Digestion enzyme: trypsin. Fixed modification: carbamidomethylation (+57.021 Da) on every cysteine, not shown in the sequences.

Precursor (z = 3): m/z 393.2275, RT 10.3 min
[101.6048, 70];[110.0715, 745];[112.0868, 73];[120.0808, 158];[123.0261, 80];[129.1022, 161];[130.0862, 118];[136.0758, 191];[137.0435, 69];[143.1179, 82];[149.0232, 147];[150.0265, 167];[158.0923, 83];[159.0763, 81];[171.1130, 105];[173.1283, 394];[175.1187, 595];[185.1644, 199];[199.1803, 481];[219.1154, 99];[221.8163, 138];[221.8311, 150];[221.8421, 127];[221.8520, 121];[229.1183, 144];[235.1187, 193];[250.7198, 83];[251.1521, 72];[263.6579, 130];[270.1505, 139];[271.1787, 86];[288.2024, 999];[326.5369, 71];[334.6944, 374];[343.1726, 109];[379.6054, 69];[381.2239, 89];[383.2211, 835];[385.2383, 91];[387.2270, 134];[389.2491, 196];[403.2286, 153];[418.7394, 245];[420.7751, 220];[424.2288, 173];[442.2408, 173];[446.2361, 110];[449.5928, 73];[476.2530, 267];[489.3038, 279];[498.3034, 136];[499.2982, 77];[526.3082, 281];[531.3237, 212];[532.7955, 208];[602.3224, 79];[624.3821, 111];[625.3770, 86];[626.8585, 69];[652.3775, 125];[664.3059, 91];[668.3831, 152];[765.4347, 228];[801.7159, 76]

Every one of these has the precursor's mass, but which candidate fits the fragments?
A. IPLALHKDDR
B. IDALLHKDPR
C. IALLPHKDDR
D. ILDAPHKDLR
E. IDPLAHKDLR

D.

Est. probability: 0.99
Fragment annotation:
- 110.0715: imm H
- 112.0868: imm R-NH3
- 158.0923: y1-NH3+
- 175.1187: y1+
- 199.1803: a2+
- 229.1183: LD internal
- 235.1187: PH internal
- 271.1787: y2-NH3+
- 288.2024: y2+
- 334.6944: y5++
- 383.2211: y6++
- 387.2270: prec-H2O+++
- 403.2286: y3+
- 418.7394: y7++
- 476.2530: y8++
- 531.3237: y4+
- 532.7955: y9++
- 668.3831: y5+
- 765.4347: y6+